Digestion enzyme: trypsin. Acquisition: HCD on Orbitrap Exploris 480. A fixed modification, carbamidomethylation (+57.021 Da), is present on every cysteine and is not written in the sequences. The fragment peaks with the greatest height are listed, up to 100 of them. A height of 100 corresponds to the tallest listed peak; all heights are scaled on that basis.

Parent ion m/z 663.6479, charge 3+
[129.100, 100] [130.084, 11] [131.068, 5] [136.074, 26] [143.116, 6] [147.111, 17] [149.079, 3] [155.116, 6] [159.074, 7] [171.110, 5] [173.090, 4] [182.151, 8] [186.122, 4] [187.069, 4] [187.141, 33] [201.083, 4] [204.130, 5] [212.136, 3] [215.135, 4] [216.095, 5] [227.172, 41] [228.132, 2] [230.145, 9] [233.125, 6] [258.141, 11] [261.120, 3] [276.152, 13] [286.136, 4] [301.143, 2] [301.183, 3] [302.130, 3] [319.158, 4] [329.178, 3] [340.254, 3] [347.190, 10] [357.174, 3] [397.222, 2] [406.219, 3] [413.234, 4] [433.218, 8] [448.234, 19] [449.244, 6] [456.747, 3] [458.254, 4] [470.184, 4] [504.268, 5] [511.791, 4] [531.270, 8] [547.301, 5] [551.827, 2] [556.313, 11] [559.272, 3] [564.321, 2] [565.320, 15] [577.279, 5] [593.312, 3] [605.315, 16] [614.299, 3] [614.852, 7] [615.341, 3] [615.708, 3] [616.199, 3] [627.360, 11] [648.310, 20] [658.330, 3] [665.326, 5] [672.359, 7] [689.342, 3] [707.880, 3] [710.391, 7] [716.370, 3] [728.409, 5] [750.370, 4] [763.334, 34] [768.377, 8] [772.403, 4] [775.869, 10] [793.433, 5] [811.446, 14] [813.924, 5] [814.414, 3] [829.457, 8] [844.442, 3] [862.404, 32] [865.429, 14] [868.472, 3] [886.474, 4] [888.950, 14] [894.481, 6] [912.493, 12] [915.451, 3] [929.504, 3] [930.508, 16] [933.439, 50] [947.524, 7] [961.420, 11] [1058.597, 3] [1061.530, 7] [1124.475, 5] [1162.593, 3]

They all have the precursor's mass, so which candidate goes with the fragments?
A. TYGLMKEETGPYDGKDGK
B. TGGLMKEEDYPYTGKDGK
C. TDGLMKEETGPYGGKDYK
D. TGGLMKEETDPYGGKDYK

TGGLMKEEDYPYTGKDGK, choice B.

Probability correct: 99%
Annotated peaks: y(1)-H2O at 129.100, Y immonium at 136.074, y(1) at 147.111, y(6) at 605.315, y(8) at 865.429, b(9) at 961.420, y(1)-NH3 at 130.084, y(7) at 768.377, y(8)++ at 433.218, b(2) at 159.074, y(5) at 504.268, y(2) at 204.130, b(3) at 216.095, b(10) at 1124.475, y(7)-H2O at 750.370, y(2)-H2O at 186.122, y(3) at 319.158, y(3)-NH3 at 302.130, b(4) at 329.178, a(4) at 301.183, y(3)-H2O at 301.143, int GGL at 228.132